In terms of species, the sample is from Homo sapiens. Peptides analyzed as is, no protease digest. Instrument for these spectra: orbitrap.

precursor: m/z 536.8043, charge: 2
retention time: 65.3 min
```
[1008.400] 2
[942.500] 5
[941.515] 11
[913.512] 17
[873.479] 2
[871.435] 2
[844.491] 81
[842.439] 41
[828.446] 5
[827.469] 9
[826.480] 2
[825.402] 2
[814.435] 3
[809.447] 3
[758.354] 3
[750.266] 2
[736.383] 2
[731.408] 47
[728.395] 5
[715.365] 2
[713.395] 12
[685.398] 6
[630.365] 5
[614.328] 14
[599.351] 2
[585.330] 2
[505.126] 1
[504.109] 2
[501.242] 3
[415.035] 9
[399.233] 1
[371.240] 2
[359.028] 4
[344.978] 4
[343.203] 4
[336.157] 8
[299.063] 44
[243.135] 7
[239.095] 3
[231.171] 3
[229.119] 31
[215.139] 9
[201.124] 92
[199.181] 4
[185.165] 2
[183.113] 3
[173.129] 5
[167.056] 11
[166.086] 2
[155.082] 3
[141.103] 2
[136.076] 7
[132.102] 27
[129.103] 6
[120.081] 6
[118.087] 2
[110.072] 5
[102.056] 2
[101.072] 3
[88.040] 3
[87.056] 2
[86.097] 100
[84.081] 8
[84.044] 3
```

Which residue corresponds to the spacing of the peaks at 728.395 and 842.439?
It works out to 114.044, which fits asparagine (N) (residue mass 114.043).

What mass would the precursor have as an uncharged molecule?
Result 1071.594 Da; calc: (m/z − 1.00728) × 2.

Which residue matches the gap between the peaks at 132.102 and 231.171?
Delta = 99.069; match: valine (V) (residue mass 99.068).

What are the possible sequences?
DIITRENVL
ID confidence: very strong, 99%

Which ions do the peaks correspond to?
132.102 → y(1)
231.171 → y(2)
630.365 → y(5)
731.408 → y(6)
844.491 → y(7)
229.119 → b(2)
599.351 → b(5)
728.395 → b(6)
842.439 → b(7)
941.515 → b(8)
713.395 → y(6)-H2O
826.480 → y(7)-H2O
827.469 → y(7)-NH3
88.040 → a(1)
201.124 → a(2)
913.512 → a(8)
215.139 → int(IT)
371.240 → int(ITR)
501.242 → int(TREN)
84.044 → immonium E-H2O
86.097 → immonium L/I
87.056 → immonium N
102.056 → immonium E